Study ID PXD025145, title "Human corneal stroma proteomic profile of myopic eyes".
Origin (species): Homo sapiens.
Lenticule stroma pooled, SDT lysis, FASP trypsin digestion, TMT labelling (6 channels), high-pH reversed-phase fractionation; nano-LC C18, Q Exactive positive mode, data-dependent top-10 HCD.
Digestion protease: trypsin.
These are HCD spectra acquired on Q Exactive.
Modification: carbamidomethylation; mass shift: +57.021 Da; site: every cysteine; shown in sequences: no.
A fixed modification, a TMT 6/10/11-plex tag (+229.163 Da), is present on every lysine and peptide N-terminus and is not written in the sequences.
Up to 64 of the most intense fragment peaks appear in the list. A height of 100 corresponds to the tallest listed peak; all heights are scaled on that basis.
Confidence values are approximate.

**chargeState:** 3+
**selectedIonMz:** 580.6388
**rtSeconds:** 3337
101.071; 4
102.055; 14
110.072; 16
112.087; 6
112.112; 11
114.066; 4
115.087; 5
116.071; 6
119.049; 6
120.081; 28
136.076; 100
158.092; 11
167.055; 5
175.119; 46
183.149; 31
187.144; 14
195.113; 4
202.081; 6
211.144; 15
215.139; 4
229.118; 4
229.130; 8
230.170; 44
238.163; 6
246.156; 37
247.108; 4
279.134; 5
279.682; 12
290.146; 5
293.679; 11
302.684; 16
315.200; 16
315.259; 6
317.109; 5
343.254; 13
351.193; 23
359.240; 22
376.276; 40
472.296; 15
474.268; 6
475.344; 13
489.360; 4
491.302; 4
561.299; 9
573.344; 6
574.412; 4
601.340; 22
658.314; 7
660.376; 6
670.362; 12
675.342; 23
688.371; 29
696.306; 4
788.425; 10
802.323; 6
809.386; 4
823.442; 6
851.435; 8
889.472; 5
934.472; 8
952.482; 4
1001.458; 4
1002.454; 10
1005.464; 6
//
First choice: LEESYTLNSDLAR
Estimated probability: 99%
Modifications: only the fixed ones
Molecular formula: C72[13C]4H123N18[15N]O27
Monoisotopic mass: 1738.8940 Da
Precursor mass error: +0.3 ppm
Share of listed intensity explained: 61%
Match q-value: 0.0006
Protein: Leukocyte elastase inhibitor (SERPINB1, P30740)
Residues: 278-290
Species: Homo sapiens
Measured neutral mass: 1738.895 Da
Peak annotations:
102.055 → Imm-E
112.087 → Imm-R-NH3
136.076 → Imm-Y
158.092 → y1-NH3
175.119 → y1
187.144 → int. TL-CO
202.081 → int. NS
215.139 → int. TL
229.118 → int. DL
229.130 → y2-NH3
230.170 → whole tag
246.156 → y2
315.259 → a1
317.109 → int. NSD
343.254 → b1
359.240 → y3
472.296 → b2
474.268 → y4
561.299 → y5
573.344 → a3
601.340 → b3
658.314 → y6-NH3
660.376 → a4
670.362 → b4-H2O
675.342 → y6
688.371 → b4
788.425 → y7
823.442 → a5
851.435 → b5
889.472 → y8
934.472 → b6-H2O
952.482 → b6